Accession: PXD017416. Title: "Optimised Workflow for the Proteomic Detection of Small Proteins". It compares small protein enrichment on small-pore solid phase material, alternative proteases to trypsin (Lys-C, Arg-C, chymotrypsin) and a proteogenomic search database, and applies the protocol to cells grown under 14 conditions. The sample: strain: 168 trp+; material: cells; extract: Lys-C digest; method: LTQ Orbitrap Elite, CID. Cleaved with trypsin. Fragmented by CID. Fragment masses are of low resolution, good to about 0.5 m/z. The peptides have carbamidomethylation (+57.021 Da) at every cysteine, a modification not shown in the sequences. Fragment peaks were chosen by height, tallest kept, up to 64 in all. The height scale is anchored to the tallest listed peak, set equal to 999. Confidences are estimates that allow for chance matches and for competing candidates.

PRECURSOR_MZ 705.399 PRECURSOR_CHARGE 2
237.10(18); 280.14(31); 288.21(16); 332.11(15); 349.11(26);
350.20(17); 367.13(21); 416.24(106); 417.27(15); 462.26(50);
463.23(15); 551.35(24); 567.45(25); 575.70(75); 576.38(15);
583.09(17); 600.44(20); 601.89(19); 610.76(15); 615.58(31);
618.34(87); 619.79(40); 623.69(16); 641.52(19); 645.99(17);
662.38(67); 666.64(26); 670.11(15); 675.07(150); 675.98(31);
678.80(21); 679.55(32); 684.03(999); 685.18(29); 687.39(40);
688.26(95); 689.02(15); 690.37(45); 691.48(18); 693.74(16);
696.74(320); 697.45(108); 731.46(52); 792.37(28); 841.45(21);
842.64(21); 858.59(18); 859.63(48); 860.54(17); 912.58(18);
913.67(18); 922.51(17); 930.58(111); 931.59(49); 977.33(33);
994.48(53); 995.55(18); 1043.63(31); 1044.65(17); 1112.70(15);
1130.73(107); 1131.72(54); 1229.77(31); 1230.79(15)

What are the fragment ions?
280.14 b2, 349.11 b3-H2O, 367.13 b3, 416.24 y3, 417.27 y3 isotope, 462.26 b4-H2O, 463.23 b4-H2O isotope, 551.35 b5, 600.44 y5-H2O, 615.58 y11++, 618.34 y5, 662.38 b6-NH3, 696.74 parent-H2O++, 731.46 y6, 792.37 b7, 841.45 y7-H2O, 859.63 y7, 860.54 y7 isotope, 930.58 y8, 931.59 y8 isotope, 994.48 b9, 995.55 b9 isotope, 1043.63 y9, 1044.65 y9 isotope, 1130.73 y10, 1131.72 y10 isotope, 1229.77 y11, 1230.79 y11 isotope

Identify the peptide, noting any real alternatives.
(carb)-HVSIAQLSDRLK [90%]

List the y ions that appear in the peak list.
y3, y5, y6, y7, y8, y9, y10 and y11.